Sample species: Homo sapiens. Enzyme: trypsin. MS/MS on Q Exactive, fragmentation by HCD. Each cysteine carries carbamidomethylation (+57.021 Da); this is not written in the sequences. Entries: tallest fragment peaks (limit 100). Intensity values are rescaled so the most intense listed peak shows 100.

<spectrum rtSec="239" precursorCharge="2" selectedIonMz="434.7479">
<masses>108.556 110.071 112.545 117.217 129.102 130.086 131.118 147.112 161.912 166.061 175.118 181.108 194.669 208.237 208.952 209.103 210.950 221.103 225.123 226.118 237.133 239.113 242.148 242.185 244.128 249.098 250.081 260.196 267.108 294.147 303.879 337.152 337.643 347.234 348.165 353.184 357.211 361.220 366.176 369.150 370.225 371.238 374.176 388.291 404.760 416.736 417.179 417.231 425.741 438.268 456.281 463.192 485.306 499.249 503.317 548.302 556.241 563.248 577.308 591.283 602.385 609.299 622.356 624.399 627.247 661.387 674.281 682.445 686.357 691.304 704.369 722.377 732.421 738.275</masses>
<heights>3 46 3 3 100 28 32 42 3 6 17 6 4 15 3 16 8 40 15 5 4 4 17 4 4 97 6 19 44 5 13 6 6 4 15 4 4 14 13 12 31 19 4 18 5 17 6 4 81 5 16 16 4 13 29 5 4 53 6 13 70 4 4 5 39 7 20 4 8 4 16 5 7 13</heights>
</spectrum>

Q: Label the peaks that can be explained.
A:
m/z 147.112: y1 +K
m/z 260.196: y2 +L
m/z 388.291: y3 +K
m/z 503.317: y4 +D
m/z 602.385: y5 +V
m/z 370.225: y6^2 +H
m/z 267.108: b2 +EH
m/z 366.176: b3 +V
m/z 609.299: b5 +DK
m/z 722.377: b6 +L
m/z 129.102: y1-H2O
m/z 130.086: y1-NH3
m/z 242.185: y2-H2O
m/z 485.306: y4-H2O
m/z 361.220: y6-H2O^2
m/z 249.098: b2-H2O
m/z 348.165: b3-H2O
m/z 463.192: b4-H2O
m/z 591.283: b5-H2O
m/z 704.369: b6-H2O
m/z 353.184: b6-NH3^2
m/z 239.113: a2
m/z 425.741: precursor-H2O^2
m/z 237.133: internal-HV
m/z 244.128: internal-DK
m/z 357.211: internal-DKL
m/z 456.281: internal-VDKL
m/z 110.071: immonium H

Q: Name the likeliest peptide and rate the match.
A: EHVDKLK
Assignment confidence: secure

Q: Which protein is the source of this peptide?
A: Cytoplasmic dynein 1 light intermediate chain 1 (DYNC1LI1, Q9Y6G9), residues 171 to 177.

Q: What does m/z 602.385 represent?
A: The ion y5 accounts for m/z 602.385: the last 5 residues (VDKLK), charge 1+.

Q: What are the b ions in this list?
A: b2, b3, b5 and b6.